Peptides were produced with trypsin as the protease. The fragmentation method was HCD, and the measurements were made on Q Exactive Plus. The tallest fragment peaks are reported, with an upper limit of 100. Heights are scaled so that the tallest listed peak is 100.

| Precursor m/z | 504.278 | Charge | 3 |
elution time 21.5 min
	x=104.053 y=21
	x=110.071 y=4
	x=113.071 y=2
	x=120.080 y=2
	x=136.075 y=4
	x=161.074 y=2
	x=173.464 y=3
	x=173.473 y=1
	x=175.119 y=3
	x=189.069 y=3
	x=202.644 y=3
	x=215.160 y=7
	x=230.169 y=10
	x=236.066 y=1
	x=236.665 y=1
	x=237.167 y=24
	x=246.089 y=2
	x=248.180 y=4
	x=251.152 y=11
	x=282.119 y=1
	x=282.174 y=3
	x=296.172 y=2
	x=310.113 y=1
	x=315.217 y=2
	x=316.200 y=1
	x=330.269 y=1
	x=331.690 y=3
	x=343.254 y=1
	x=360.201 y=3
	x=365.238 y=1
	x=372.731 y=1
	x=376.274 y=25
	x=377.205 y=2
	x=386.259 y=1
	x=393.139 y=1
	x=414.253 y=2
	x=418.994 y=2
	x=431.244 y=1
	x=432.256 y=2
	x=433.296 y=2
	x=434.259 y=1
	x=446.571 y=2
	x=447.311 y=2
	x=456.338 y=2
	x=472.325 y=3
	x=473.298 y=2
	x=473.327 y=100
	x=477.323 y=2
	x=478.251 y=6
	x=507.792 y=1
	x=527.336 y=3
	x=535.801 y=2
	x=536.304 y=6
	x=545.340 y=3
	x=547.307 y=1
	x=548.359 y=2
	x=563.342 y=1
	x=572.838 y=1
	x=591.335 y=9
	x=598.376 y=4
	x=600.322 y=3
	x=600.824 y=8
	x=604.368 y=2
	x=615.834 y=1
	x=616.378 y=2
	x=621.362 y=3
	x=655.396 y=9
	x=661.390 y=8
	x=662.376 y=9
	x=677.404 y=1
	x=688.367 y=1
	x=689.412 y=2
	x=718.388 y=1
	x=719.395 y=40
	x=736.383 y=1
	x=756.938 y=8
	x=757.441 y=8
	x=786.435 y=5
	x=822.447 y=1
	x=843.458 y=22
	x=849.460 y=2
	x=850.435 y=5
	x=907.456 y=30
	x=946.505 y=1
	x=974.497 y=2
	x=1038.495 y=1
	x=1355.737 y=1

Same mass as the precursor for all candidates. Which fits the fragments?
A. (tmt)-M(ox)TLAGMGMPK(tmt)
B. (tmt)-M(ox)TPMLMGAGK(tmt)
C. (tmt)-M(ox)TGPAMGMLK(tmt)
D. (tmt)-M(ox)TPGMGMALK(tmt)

Candidate A, (tmt)-M(ox)TLAGMGMPK(tmt). Per candidate, the matched b and y ions number 13 for A, 4 for B, 3 for C and 3 for D.

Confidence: 99%
Interpreted peaks:
| m/z | ion |
|---|---|
| 104.053 | imm. M |
| 161.074 | GM-CO internal |
| 189.069 | GM internal |
| 230.169 | whole tag |
| 237.167 | y2^2 |
| 246.089 | GMG internal |
| 376.274 | y1 |
| 377.205 | b1 |
| 414.253 | b2-CH4SO |
| 473.327 | y2 |
| 478.251 | b2 |
| 527.336 | b3-CH4SO |
| 563.342 | a3 |
| 591.335 | b3 |
| 598.376 | b4-CH4SO |
| 604.368 | y3 |
| 655.396 | b5-CH4SO |
| 661.390 | y4 |
| 662.376 | b4 |
| 719.395 | b5 |
| 786.435 | b6-CH4SO |
| 843.458 | b7-CH4SO |
| 850.435 | b6 |
| 907.456 | b7 |
| 974.497 | b8-CH4SO |
| 1038.495 | b8 |